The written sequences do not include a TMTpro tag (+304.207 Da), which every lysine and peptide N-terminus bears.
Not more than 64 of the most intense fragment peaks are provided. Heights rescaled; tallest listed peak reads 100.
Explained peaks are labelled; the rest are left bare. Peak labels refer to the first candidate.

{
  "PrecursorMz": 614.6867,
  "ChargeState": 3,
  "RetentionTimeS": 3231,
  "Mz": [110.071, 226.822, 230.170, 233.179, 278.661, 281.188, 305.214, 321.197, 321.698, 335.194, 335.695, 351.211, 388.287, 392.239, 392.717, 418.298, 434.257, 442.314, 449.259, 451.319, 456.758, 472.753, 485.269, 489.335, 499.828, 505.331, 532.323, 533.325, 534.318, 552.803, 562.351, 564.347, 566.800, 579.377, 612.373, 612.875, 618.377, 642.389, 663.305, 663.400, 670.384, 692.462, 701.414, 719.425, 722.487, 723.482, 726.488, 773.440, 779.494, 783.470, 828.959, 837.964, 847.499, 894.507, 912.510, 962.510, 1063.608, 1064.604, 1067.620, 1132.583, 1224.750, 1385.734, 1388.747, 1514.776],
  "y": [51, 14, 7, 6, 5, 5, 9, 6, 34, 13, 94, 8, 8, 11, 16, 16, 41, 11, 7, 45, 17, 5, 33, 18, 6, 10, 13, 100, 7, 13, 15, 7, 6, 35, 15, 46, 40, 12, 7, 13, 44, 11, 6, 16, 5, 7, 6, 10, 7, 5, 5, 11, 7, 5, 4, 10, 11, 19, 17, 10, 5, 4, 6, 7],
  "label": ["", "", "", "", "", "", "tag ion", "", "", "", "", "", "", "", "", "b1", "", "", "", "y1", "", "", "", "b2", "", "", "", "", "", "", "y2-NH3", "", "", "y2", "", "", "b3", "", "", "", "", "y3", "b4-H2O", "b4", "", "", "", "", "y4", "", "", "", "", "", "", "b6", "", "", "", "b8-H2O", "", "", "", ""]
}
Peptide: IAETQDTSLQK, probability 99%
Modified residues: only the fixed ones
Theoretical neutral mass: 1841.0391 Da
Matched intensity: 22%
Bonds covered: 9 of 10
Precursor neutral mass: 1841.038 Da
Likely interfering peptide: EVHIEGYTPEDKK (4+), giving b2 533.325, b3 670.384, b4 783.470, b5 912.510, y5 1224.750

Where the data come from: The sample originates from Bdellovibrio bacteriovorus HD100. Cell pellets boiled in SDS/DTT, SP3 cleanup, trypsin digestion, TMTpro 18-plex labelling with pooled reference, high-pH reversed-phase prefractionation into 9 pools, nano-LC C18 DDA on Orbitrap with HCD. Experimental condition: strain: HD100 and K-12 MG1655; material: cell pellet; genotype: wild type; medium: Ca/HEPES buffer. Proteins were digested with trypsin. Instrument of acquisition: Orbitrap Fusion Lumos.